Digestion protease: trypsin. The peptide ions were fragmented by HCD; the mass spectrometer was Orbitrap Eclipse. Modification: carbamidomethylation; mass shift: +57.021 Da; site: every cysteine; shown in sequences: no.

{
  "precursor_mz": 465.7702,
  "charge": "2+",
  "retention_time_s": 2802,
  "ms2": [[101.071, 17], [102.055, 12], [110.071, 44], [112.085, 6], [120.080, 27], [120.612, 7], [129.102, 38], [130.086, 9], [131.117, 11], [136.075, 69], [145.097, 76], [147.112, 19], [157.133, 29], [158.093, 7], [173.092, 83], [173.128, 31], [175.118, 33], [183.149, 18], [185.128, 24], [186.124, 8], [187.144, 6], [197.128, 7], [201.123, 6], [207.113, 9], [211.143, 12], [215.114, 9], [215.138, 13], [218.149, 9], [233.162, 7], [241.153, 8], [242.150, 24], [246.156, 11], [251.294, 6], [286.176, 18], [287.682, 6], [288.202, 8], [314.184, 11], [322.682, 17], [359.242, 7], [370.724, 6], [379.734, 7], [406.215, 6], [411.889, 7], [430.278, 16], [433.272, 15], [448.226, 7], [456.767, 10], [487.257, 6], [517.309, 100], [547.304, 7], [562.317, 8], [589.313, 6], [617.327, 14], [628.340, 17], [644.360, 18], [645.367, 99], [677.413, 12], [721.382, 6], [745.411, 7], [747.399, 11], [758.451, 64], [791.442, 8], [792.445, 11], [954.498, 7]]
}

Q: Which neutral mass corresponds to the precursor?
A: It comes to 929.526 Da, via (m/z − 1.00728) × 2.

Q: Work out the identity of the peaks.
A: 101.071 (immonium Q); 145.097 (a2+); 157.133 (int. AL-CO); 158.093 (y1-NH3+); 173.092 (b2+); 175.118 (y1+); 185.128 (int. AL); 242.150 (int. LQ); 246.156 (y2+); 286.176 (b3+); 314.184 (y6-H2O++); 359.242 (y3+); 370.724 (y7-H2O++); 379.734 (y7++); 430.278 (y4+); 456.767 (precursor-H2O++); 517.309 (y5+); 628.340 (y6-NH3+); 645.367 (y6+); 758.451 (y7+)

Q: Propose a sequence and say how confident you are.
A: TALQSALAR
Est. probability: 0.99